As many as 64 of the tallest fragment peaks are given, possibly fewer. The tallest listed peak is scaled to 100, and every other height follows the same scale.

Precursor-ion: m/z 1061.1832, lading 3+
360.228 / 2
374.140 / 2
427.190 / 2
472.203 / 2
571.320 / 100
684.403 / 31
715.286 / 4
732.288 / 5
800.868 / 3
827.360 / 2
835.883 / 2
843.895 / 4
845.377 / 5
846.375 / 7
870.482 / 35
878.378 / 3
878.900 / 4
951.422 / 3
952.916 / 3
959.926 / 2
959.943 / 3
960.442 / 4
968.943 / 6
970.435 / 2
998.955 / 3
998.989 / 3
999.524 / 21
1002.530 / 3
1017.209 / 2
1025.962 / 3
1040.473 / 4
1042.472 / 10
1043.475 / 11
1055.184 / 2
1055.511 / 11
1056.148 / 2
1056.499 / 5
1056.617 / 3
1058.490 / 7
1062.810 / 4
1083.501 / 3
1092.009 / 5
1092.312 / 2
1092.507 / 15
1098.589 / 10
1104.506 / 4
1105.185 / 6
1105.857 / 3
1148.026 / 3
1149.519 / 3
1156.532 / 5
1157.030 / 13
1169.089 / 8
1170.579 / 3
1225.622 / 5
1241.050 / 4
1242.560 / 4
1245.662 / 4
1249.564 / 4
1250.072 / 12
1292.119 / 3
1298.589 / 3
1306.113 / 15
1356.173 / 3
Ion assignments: 571.320 y5, 870.482 y7, 684.403 y6, 999.524 y8, 1306.113 b21 2+, 1157.030 b19 2+ iso1, 1250.072 b20 2+ iso1, 1055.511 precursor-NH3 3+, 1042.472 b17 2+, 1098.589 y9, 1169.089 y19 2+, 1058.490 b9, 968.943 b16 2+, 732.288 b6, 845.377 b7, 1092.009 b18 2+, 1225.622 y20 2+, 1156.532 b19 2+, 960.442 b16-NH3 2+, 1245.662 y10, 843.895 b14 2+, 1249.564 b20 2+, 1040.473 b9-H2O, 1241.050 b20-NH3 2+, 878.900 b15-NH3 2+, 1083.501 b18-NH3 2+, 1148.026 b19-NH3 2+, 360.228 y3, 959.926 b16-H2O 2+, 1055.184 precursor-H2O 3+, 472.203 int. VDEQ, 827.360 b7-H2O
Best hit: EVDEQMLNVQNK[Carbamidomethyl]NSSYFVEWIPNNVK (less likely)
Observed mass: 3180.528 Da

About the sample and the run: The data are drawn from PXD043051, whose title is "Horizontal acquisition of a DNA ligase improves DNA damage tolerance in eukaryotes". The sample was sourced from Adineta vaga. Sample details: material: whole animal soluble protein extract. Peptides were generated by digestion with trypsin. The mass spectrometer used for acquisition was timsTOF Pro.